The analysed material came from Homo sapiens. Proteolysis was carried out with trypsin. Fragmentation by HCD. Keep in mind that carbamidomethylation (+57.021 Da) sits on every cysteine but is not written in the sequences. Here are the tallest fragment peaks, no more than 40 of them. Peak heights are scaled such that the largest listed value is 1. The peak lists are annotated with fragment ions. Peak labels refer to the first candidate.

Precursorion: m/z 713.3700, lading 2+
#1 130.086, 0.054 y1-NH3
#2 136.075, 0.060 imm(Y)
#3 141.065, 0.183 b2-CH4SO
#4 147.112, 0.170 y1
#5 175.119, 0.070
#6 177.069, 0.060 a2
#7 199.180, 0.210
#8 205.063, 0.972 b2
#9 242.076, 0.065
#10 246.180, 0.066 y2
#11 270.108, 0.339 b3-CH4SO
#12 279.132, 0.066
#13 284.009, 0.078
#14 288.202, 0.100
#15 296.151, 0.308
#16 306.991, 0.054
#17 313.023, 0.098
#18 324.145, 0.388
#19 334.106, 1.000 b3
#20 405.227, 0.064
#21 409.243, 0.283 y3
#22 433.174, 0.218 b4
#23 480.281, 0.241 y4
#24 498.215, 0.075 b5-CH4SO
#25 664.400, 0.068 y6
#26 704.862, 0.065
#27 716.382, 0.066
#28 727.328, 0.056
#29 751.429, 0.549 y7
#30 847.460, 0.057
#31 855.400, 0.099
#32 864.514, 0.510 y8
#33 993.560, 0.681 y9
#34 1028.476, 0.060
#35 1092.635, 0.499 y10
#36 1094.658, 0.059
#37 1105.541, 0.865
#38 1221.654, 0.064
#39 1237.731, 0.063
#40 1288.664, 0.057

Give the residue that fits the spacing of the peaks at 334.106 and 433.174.
The observed gap, 99.068, agrees with the residue mass of valine (V), 99.068.

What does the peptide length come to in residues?
It has 13 residues.

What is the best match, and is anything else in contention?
{"M(+15.99)GEVEISALAYVK": 0.90}

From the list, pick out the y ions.
y1, y2, y3, y4, y6, y7, y8, y9 and y10.

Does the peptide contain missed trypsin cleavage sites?
None were missed.